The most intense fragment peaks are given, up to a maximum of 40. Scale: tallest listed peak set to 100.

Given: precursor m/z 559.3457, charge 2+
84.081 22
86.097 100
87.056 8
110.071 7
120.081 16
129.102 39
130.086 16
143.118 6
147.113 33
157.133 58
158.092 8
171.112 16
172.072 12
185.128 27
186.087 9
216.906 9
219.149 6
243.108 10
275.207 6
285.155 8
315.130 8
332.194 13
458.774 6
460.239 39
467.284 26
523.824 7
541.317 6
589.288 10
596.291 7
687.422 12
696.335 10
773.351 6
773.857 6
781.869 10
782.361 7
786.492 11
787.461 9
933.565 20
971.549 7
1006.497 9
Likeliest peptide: AIFVGRAQKK (99%)
Modifications: none | Theoretical neutral mass: 1116.6768 Da | Precursor error: +0.1 ppm | Intensity explained: 64% | Bond coverage: 6 of 9 | From protein: Polyadenylate-binding protein (Pabpc4, Q6PHQ9) | Residues whose order the peaks leave open: G5-Q8
Fragment ions: {"86.10": "immonium L/I", "157.13": "a(2)", "129.10": "y(1)-H2O", "147.11": "y(1)", "185.13": "b(2)", "467.28": "y(8)^2", "84.08": "immonium K-NH3", "933.57": "y(8)", "120.08": "immonium F", "130.09": "y(1)-NH3", "332.19": "b(3)", "687.42": "y(6)", "786.49": "y(7)", "523.82": "y(9)^2", "458.77": "y(8)-NH3^2", "275.21": "y(2)"}

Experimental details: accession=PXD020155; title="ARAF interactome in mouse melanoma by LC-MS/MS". The material is from Mus musculus. The sample: strain: NRAS-mutated mouse melanoma cells; material: cultured melanoma cells; medium: HAM F-12 with 10% fetal bovine serum; extract: anti-ARAF immunoprecipitation, on-bead tryptic digest. Digestion enzyme: trypsin. Which instrument and fragmentation? Q Exactive HF-X and HCD.